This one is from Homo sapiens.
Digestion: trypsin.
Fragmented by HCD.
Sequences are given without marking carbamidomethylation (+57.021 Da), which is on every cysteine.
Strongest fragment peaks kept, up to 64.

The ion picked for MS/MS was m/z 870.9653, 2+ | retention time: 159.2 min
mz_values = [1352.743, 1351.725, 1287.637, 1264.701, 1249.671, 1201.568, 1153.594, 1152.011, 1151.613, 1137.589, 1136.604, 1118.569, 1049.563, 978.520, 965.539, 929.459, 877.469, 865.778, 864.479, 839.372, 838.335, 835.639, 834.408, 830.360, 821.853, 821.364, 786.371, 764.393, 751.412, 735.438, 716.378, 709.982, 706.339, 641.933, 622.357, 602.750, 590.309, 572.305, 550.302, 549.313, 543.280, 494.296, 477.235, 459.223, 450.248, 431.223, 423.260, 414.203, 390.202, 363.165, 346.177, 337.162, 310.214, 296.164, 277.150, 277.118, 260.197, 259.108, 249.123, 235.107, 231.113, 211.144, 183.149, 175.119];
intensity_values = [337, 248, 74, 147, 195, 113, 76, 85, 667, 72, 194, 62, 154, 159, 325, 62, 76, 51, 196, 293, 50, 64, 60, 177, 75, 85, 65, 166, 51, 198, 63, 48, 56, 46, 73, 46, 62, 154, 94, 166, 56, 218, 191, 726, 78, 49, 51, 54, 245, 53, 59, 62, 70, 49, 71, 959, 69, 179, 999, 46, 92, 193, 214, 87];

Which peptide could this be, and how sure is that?
[Acetyl]-AYLSIWTELQAYIK
Posterior probability: 99%

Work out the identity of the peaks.
235.107 (internal AY); 249.123 (a2); 259.108 (b2-H2O); 260.197 (y2); 277.118 (b2); 363.165 (internal QAY); 390.202 (b3); 423.260 (y3); 459.223 (b4-H2O); 477.235 (b4); 494.296 (y4); 572.305 (b5-H2O); 622.357 (y5); 735.438 (y6); 864.479 (y7); 965.539 (y8); 1151.613 (y9); 1264.701 (y10); 1351.725 (y11)

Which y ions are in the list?
y2, y3, y4, y5, y6, y7, y8, y9, y10 and y11.

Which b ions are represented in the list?
b2, b3 and b4.

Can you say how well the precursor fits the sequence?
Compared with the calculated m/z (870.9640), the error amounts to +1.5 ppm.

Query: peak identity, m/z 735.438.
At m/z 735.438: y6, corresponding to the last 6 residues (LQAYIK), charge 1+.